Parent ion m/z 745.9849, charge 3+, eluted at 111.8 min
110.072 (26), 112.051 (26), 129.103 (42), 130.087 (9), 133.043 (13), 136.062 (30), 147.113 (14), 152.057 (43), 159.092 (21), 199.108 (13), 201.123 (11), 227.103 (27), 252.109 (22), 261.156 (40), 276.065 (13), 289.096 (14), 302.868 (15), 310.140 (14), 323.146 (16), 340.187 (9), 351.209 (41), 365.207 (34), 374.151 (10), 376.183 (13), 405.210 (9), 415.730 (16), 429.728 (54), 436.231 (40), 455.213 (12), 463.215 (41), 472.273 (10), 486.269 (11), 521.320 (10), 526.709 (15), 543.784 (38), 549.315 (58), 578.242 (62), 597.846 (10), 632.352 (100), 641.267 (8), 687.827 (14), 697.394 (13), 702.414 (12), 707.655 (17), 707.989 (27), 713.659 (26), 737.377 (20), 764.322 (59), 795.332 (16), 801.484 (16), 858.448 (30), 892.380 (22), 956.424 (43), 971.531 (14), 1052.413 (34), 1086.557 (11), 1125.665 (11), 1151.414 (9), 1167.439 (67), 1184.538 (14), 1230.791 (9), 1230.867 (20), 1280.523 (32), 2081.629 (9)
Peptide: HNALLT(ph)PELDC(cam)QWDSDNK [0.99]
Chemical formula: C91H139N26O36PS
Calculated mass: 2234.9304 Da
Precursor error: +1.1 ppm
Matched intensity: 73%
Backbone bonds with an ion: 14 of 17
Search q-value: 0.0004
Protein: DmX-like protein 2 (DMXL2, Q8TDJ6)
Species: Homo sapiens
Ion assignments:
110.072 26 H immonium
112.051 26 n/a
129.103 42 y1-18
130.087 9 y1-17
133.043 13 C(cam) immonium
136.062 30 n/a
147.113 14 y1
152.057 43 n/a
159.092 21 W immonium
199.108 13 internal-PE-28
201.123 11 n/a
227.103 27 internal-PE
252.109 22 b2
261.156 40 y2
276.065 13 internal-DC(cam)
289.096 14 internal-C(cam)Q
302.868 15 n/a
310.140 14 n/a
323.146 16 b3
340.187 9 internal-PEL
351.209 41 n/a
365.207 34 b7-98^2
374.151 10 y6-17^2
376.183 13 y3
405.210 9 n/a
415.730 16 n/a
429.728 54 b8-98^2
436.231 40 b4
455.213 12 internal-PELD
463.215 41 y4
472.273 10 n/a
486.269 11 b9-98^2
521.320 10 a5
526.709 15 y8^2
543.784 38 b10-98^2
549.315 58 b5
578.242 62 y5
597.846 10 n/a
632.352 100 b6-98
641.267 8 n/a
687.827 14 b12-98^2
697.394 13 n/a
702.414 12 n/a
707.655 17 n/a
707.989 27 n/a
713.659 26 n/a
737.377 20 n/a
764.322 59 y6
795.332 16 y13-98^2
801.484 16 n/a
858.448 30 b8-98
892.380 22 y7
956.424 43 b8
971.531 14 b9-98
1052.413 34 y8
1086.557 11 b10-98
1125.665 11 n/a
1151.414 9 n/a
1167.439 67 y9
1184.538 14 b10
1230.791 9 n/a
1230.867 20 n/a
1280.523 32 y10
2081.629 9 n/a

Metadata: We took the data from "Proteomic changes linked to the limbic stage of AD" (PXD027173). The analysed material came from Homo sapiens. Sample conditions: material: brain tissue, entorhinal cortex; clinical group: Alzheimer's disease (Braak stage III-IV); extract: Fe(III)-IMAC phosphopeptide enrichment. The protease here was trypsin. Fragment spectra were generated by HCD and measured on Q Exactive HF.